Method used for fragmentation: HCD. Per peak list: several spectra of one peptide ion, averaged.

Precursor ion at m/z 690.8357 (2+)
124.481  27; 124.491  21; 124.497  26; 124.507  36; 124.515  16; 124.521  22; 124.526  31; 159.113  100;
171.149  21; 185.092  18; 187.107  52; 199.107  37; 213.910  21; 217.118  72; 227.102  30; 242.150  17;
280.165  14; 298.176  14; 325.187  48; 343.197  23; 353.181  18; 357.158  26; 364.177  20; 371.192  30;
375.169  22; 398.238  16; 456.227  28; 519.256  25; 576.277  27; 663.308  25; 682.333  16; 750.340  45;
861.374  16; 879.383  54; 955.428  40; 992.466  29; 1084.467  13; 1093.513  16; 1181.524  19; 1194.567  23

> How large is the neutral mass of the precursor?
In daltons, 1379.657, from (m/z − 1.00728) × 2.

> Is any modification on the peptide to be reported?
Yes, it bears dioxidation on K13.

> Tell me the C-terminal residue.
Lysine, K.

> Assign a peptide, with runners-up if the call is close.
SVTTLESSGPGWK(diox) (confidence 99%)

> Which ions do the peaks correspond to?
159.113: a2; 187.107: b2; 371.192: b4-H2O; 519.256: y4; 576.277: y5; 663.308: y6; 750.340: y7; 861.374: y8-H2O; 879.383: y8; 992.466: y9; 1093.513: y10; 1194.567: y11

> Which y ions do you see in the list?
y4, y5, y6, y7, y8, y9, y10 and y11.

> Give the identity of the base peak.
m/z 159.113 is due to a2, that is, the first 2 residues (SV), charge 1+, minus CO.